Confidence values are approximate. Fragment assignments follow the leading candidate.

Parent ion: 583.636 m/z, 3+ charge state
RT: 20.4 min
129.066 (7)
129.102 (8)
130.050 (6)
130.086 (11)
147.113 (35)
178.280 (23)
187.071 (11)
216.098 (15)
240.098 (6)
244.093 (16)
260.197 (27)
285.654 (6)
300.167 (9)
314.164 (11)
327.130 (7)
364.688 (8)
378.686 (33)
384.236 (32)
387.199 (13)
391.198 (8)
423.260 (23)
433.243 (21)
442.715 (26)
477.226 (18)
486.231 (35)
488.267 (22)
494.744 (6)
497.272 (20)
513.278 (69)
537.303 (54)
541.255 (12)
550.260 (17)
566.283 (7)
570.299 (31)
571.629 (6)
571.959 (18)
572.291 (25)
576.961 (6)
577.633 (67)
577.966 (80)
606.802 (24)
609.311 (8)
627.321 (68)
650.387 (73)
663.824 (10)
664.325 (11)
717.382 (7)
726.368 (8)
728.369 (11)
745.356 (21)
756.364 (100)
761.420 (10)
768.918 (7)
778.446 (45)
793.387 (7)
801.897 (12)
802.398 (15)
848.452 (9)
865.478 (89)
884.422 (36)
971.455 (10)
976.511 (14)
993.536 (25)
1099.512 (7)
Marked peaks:
m/z 147.113: y1+
m/z 260.197: y2+
m/z 423.260: y3+
m/z 537.303: y4+
m/z 650.387: y5+
m/z 778.446: y6+
m/z 865.478: y7+
m/z 433.243: y7++
m/z 993.536: y8+
m/z 497.272: y8++
m/z 384.236: b3+
m/z 513.278: b4+
m/z 570.299: b5+
m/z 285.654: b5++
m/z 627.321: b6+
m/z 314.164: b6++
m/z 756.364: b7+
m/z 378.686: b7++
m/z 884.422: b8+
m/z 442.715: b8++
m/z 971.455: b9+
m/z 486.231: b9++
m/z 1099.512: b10+
m/z 550.260: b10++
m/z 606.802: b11++
m/z 663.824: b12++
m/z 745.356: b13++
m/z 801.897: b14++
m/z 129.102: y1-H2O+
m/z 130.086: y1-NH3+
m/z 761.420: y6-NH3+
m/z 848.452: y7-NH3+
m/z 976.511: y8-NH3+
m/z 488.267: y8-H2O++
m/z 609.311: b6-H2O+
m/z 477.226: b9-H2O++
m/z 541.255: b10-H2O++
m/z 793.387: b14-NH3++
m/z 728.369: a7+
m/z 577.633: p-H2O+++
m/z 577.966: p-NH3+++
m/z 187.071: int EG
m/z 216.098: int QS
m/z 244.093: int EGG
m/z 391.198: int LNY
m/z 664.325: b12++ isotope
m/z 802.398: b14++ isotope
Potential peptides:
1. RNIEGGEQSQLNYLK 99%
Modified residues: none; Backbone bonds with an ion: 12 of 14; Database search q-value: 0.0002; Taxon: Bacillus subtilis; Neutral mass: 1747.886 Da

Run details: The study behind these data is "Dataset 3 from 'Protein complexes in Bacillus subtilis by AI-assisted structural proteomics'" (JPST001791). The sample is from Bacillus subtilis subsp. subtilis str. 168. In-cell crosslinking mass spectrometry with the cleavable crosslinker DSSO was used to map protein-protein interactions in Bacillus subtilis. For this dataset the soluble proteome of crosslinked cells was separated by protein size exclusion chromatography into pools, each digested, with crosslinked peptides enriched and fractionated by cation exchange and peptide size exclusion chromatography before LC-MS; results were used to validate AlphaFold-Multimer models. Experimental condition: strain: 168; material: cells, soluble proteome; treatment: in-cell crosslinking with DSSO; extract: crosslinked peptides enriched by cation exchange and size exclusion chromatography. The peptides come from proteins digested with trypsin. What were the spectra measured on? Orbitrap Fusion Lumos.